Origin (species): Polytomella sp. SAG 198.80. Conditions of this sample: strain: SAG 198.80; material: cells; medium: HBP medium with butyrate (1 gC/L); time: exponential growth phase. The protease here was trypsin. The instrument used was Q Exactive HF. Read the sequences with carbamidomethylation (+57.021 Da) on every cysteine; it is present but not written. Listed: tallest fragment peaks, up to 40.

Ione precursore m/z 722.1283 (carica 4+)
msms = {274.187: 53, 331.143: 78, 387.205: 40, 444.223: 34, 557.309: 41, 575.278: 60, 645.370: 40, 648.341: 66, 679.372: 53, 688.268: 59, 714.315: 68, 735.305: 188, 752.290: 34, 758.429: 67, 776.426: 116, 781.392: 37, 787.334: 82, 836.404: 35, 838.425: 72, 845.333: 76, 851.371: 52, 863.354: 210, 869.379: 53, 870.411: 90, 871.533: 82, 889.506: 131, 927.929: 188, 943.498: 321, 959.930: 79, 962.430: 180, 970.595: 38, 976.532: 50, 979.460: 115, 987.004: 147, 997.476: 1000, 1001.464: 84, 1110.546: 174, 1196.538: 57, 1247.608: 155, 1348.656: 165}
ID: GICLLAGDISPIDVLTHIPIVCEDHK
ID confidence: 90%
Modified residues: only the fixed ones
Theoretical neutral mass: 2884.4827 Da
Precursor mass error: +0.5 ppm
Matched intensity: 53%
Backbone bonds with an ion: 12 of 25
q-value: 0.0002
Residues whose order the peaks leave open: G1-C3, A6-I9, P11-I12, D13-L15, P19-I20, C22-K26
Matched peaks: b3 at 331.143; internal ICL at 387.205; b4 at 444.223; b5 at 557.309; y5 at 688.268; y6 at 787.334; y14++ at 838.425; y16++ at 943.498; y8-H2O at 979.460; y17++ at 987.004; y8 at 997.476; y9 at 1110.546; y10 at 1247.608; y11 at 1348.656